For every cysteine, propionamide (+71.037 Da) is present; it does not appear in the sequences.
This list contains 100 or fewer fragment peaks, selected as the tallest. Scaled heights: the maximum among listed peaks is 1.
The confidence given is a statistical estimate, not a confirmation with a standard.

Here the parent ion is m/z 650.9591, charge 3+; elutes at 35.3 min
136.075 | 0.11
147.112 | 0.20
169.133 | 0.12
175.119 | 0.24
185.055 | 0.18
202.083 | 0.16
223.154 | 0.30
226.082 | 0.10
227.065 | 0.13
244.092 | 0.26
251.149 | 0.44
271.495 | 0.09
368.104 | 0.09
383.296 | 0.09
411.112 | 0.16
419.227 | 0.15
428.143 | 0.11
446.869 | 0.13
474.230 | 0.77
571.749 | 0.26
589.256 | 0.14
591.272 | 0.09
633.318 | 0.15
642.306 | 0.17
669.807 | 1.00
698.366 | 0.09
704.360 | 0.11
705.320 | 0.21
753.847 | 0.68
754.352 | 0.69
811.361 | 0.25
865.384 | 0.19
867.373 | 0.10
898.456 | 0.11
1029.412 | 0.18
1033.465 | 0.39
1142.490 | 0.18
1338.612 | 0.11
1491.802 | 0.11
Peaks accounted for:
y1: 175.119
y4: 474.230
y5: 589.256
y8: 1029.412
y9: 1142.490
y9²⁺: 571.749
y11: 1338.612
y11²⁺: 669.807
y12²⁺: 705.320
y13²⁺: 753.847
y14²⁺: 811.361
b2: 202.083
b2-NH3: 185.055
b4-NH3: 428.143
int(QD): 244.092
y13²⁺ 13C: 754.352
Leading candidate: SNQDPAPVLECHDPSDR
Probability: 0.99
Modified residues: only the fixed ones
Chemical formula: C79H123N25O31S
Calculated mass: 1949.8538 Da
Precursor mass error: +0.9 ppm
Matched intensity: 60%
Source protein: Propionyl-CoA carboxylase beta chain, mitochondrial (PCCB, Q2TBR0)
Protein positions: 281-297
Cleavage: one end was not made by the enzyme

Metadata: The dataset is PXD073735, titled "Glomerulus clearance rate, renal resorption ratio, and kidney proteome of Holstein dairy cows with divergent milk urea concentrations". Sample organism: Bos taurus. Kidney cortex and medulla powder was lysed, separated by SDS-PAGE, and each lane cut into 10 slices for in-gel trypsin digestion. Peptides were run on EASY-nLC 1200 C18 nanoLC with a Q Exactive HF Orbitrap; slice data merged per animal. Conditions of this sample: strain: German Holstein; material: kidney cortex and medulla; medium: total mixed ration, 15% crude protein. The enzyme used for digestion was trypsin. MS used: Q Exactive HF.